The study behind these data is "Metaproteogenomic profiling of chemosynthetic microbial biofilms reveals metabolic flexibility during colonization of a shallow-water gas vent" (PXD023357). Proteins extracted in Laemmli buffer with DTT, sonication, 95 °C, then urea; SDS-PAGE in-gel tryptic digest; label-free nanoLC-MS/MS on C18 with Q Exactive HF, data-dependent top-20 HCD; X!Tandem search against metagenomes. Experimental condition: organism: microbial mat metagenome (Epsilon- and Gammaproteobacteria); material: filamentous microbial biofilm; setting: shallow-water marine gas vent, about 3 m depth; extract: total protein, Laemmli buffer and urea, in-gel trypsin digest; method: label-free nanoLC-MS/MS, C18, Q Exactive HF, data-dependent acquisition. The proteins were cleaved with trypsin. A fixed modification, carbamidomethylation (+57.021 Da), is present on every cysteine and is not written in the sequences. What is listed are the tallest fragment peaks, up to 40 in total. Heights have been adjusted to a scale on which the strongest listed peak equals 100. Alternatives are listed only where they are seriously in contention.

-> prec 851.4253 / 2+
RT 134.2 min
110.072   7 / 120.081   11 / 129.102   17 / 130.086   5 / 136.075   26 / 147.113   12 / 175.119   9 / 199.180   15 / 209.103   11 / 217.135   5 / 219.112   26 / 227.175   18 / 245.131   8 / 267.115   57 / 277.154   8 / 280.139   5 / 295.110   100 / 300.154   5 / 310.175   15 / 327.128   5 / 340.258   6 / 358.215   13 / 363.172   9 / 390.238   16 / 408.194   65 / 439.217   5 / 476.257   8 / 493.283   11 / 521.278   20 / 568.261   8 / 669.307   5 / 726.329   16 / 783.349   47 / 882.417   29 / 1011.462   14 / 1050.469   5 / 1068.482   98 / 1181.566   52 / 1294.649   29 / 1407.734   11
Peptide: YMILLGEVGGTEEYK
Posterior probability: 0.50
Other possibilities: YMLLLGEVGGTEEYK (0.50)
Observed mass: 1700.836 Da
Fragment assignments (first sequence): b2 = 295.110, y10 = 1068.482, b3 = 408.194, a2 = 267.115, y11 = 1181.566, y7 = 783.349, y12 = 1294.649, y8 = 882.417, Imm-Y = 136.075, b4 = 521.278, int IL = 227.175, y1-H2O = 129.102, y6 = 726.329, y2 = 310.175, int IL-CO = 199.180, y9 = 1011.462, int MIL = 358.215, y1 = 147.113, a4 = 493.283, y13 = 1407.734, y4 = 568.261, int MI = 245.131, int ILL = 340.258, y1-NH3 = 130.086, y5 = 669.307, y3 = 439.217, y10-H2O = 1050.469, int MI-CO = 217.135, int LGE = 300.154